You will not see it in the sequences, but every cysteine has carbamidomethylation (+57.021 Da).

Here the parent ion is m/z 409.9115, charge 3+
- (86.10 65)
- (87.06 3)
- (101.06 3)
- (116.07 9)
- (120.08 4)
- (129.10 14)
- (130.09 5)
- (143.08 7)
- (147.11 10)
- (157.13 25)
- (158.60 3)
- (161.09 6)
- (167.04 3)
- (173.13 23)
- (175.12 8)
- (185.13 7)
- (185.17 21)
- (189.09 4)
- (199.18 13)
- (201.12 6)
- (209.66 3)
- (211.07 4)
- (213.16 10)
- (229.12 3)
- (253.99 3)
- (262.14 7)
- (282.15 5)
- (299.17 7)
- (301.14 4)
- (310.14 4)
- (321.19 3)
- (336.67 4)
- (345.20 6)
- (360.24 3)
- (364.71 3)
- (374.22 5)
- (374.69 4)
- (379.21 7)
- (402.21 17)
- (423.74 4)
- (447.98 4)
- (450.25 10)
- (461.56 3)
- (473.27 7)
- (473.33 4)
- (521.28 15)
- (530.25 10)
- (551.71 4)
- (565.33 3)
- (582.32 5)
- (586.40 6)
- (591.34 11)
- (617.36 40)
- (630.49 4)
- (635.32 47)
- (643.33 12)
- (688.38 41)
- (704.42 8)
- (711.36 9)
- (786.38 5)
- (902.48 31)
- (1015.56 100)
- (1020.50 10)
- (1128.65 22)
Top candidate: VLLVDGGGSVRR (confidence 98%)
Formula: C52H94N18O16
Calculated mass: 1226.7095 Da
Mass error: +2.6 ppm
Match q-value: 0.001
Observed mass: 1226.713 Da
Marked peaks:
86.10 imm(L/I)
175.12 y1
185.17 a2
213.16 b2
402.21 y8(2+)
688.38 y7
902.48 y9
1015.56 y10
1128.65 y11

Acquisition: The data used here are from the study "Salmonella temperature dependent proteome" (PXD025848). The sample under study is from Salmonella enterica subsp. enterica serovar Typhimurium str. 14028S. The sample: strain: 14028s (NCTC 12023); genotype: wild type; material: whole cell lysate; treatment: growth temperature 20 °C; medium: LB medium. Proteins were cut into peptides with trypsin. Data acquired on Q Exactive.